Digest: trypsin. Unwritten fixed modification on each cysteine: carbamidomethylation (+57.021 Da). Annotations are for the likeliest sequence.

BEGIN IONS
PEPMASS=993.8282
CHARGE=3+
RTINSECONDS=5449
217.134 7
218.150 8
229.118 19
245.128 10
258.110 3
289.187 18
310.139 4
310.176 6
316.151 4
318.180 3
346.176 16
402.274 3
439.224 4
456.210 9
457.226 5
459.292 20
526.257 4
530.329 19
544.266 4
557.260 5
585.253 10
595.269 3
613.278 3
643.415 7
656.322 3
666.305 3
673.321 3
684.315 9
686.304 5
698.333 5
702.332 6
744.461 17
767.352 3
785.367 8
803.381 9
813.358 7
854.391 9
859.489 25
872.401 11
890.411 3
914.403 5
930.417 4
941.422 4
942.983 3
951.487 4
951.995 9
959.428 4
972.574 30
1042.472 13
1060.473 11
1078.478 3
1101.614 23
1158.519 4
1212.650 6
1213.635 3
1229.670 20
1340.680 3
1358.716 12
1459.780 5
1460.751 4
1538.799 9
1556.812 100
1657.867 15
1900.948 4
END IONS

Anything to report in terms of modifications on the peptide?
No modifications to list.

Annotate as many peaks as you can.
218.150 -> y2, 289.187 -> y3, 402.274 -> y4, 459.292 -> y5, 530.329 -> y6, 643.415 -> y7, 744.461 -> y8, 859.489 -> y9, 972.574 -> y10, 1101.614 -> y11, 1229.670 -> y12, 1358.716 -> y13, 1459.780 -> y14, 1556.812 -> y15, 1657.867 -> y16, 951.487 -> y18^2+, 229.118 -> b2, 457.226 -> b4, 544.266 -> b5, 702.332 -> b7, 803.381 -> b8, 890.411 -> b9, 1078.478 -> b11, 1212.650 -> y12-17, 1538.799 -> y15-18, 942.983 -> y18-17^2+, 310.176 -> b3-18, 439.224 -> b4-18, 526.257 -> b5-18, 613.278 -> b6-18, 684.315 -> b7-18, 785.367 -> b8-18, 872.401 -> b9-18, 959.428 -> b10-18, 1060.473 -> b11-18, 217.134 -> PF-28 internal, 245.128 -> PF internal, 258.110 -> EQ internal, 316.151 -> VES internal, 346.176 -> TPF internal, 456.210 -> PTEQ internal, 585.253 -> PTEQE internal, 673.321 -> PFTPTE internal, 698.333 -> PTEQEL internal, 951.995 -> y18^2+ isotope

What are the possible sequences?
EVVESSATSSTPFTPTEQELDTLAGLAAK
Estimated probability: 99%

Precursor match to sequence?
m/z calculated: 993.8275. Resulting error: +0.7 ppm.

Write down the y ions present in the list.
y2, y3, y4, y5, y6, y7, y8, y9, y10, y11, y12, y13, y14, y15, y16 and y18.

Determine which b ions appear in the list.
b2, b4, b5, b7, b8, b9 and b11.